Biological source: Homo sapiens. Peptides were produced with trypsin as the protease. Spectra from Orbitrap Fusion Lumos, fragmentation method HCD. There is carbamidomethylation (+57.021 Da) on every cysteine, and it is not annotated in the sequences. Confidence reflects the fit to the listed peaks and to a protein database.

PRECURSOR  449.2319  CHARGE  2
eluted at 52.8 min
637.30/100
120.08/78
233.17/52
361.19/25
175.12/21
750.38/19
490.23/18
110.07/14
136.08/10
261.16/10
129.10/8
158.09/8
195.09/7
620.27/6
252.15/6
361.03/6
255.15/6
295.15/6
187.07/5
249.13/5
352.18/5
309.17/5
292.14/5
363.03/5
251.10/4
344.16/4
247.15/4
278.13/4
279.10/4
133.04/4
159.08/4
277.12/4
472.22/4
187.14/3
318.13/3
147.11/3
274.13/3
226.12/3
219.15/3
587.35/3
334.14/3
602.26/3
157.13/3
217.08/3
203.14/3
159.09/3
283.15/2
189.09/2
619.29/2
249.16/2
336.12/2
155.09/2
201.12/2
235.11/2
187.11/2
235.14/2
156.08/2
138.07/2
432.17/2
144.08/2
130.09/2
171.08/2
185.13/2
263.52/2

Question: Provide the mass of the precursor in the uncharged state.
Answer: Neutral mass: 896.449 Da; formula: (m/z − 1.00728) × 2.

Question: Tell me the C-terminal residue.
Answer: Arginine, R.

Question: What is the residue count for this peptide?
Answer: 7 residues long.

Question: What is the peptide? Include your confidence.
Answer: FLFEGQ[Deamidated]R (almost certain)

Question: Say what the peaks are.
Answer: imm(F) 120.08; y1-NH3 158.09; int EG-CO 159.08; y1 175.12; int EG 187.07; a2 233.17; int FE-CO 249.13; b2 261.16; int FE 277.12; int FEG 334.14; y3-NH3 344.16; y3 361.19; y4-H2O 472.22; y4 490.23; y5-H2O 619.29; y5-NH3 620.27; y5 637.30; y6 750.38

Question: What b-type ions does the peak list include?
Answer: b2.